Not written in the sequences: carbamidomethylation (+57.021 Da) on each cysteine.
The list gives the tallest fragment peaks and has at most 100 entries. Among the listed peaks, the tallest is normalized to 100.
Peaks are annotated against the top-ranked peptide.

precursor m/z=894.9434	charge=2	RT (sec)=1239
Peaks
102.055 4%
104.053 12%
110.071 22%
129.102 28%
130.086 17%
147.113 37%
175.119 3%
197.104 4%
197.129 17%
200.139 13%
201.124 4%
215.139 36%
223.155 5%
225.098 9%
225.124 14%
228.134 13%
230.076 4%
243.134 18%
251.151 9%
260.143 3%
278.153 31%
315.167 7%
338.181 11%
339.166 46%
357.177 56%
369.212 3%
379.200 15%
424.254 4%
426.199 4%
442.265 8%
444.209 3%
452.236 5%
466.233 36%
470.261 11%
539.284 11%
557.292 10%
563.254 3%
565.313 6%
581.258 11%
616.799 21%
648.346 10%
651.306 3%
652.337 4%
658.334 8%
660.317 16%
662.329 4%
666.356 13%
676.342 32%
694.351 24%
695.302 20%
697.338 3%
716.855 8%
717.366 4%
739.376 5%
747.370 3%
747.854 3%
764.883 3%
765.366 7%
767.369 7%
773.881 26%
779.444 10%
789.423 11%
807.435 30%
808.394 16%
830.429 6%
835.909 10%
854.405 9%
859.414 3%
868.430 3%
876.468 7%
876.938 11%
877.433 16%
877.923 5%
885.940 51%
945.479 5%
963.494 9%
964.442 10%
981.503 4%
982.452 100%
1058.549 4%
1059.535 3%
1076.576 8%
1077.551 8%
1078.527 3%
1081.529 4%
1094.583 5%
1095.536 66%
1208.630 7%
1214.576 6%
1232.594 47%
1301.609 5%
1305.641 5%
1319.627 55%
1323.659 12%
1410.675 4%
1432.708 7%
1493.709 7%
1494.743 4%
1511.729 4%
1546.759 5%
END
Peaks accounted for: a_1 = 102.06, Imm-M = 104.05, Imm-H = 110.07, y_1-H2O = 129.10, y_1-NH3 = 130.09, y_1 = 147.11, int SH-CO = 197.10, int IN-CO = 200.14, int LS = 201.12, a_2 = 215.14, int HL-CO = 223.16, int SH = 225.10, b_2-H2O = 225.12, int IN = 228.13, int ND = 230.08, b_2 = 243.13, int HL = 251.15, y_2-H2O = 260.14, y_2 = 278.15, int NLS = 315.17, int LSH = 338.18, b_3-H2O = 339.17, b_3 = 357.18, y_3 = 379.20, a_4 = 442.27, y_4 = 466.23, b_4 = 470.26, b_5-H2O = 539.28, b_5 = 557.29, y_5-H2O = 563.25, y_5 = 581.26, y_11++ = 616.80, y_12-H2O++ = 651.31, y_12++ = 660.32, b_12++ = 662.33, a_6 = 666.36, b_6-H2O = 676.34, b_6 = 694.35, y_6 = 695.30, b_13-NH3++ = 697.34, y_13++ = 716.86, b_14-H2O++ = 747.37, b_14-NH3++ = 747.85, y_14-NH3++ = 765.37, y_14++ = 773.88, a_7 = 779.44, b_7-H2O = 789.42, b_7 = 807.44, y_7 = 808.39, y_15++ = 830.43, b_8-NH3 = 877.43, parent-H2O++ = 885.94, b_9-H2O = 963.49, y_9-H2O = 964.44, b_9 = 981.50, y_9 = 982.45, b_10-H2O = 1076.58, b_10-NH3 = 1077.55, b_10 = 1094.58, y_10 = 1095.54, b_11 = 1208.63, y_11-H2O = 1214.58, y_11 = 1232.59, y_12-H2O = 1301.61, b_12-H2O = 1305.64, y_12 = 1319.63, b_12 = 1323.66, b_13 = 1410.68, y_13 = 1432.71, b_14-H2O = 1493.71, b_14 = 1511.73, y_14 = 1546.76
Call: EINLSHLSSLNDSTMK (confidence 99%)
Mods: none
Formula: C74H125N21O28S
Precursor error: -0.1 ppm
Protein: Protein DIA2 (DIA2, Q08496)
Observed mass: 1787.872 Da
Cleavage: one end was not made by the enzyme
Residues the ladder does not order: none

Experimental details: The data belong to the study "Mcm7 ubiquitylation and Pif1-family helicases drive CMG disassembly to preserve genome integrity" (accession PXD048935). In terms of species, the sample is from Saccharomyces cerevisiae. The study asks which proteins partner with the F-box protein Dia2 of the SCF-Dia2 ubiquitin ligase in budding yeast, and which partners depend on the Dia2 TPR domain. Protein A-tagged Dia2 or Dia2∆TPR was immunoprecipitated from S-phase cell extracts. Controls were TAP tag alone and TAP-tagged Sld5 of the CMG helicase. Sample details: strain: W303 background; material: cell extract immunoprecipitate; time: mid S-phase; extract: IgG immunoprecipitation, gel lane cut into 40 slices. Cleaved with trypsin. Spectra were acquired on Orbitrap Exploris 480.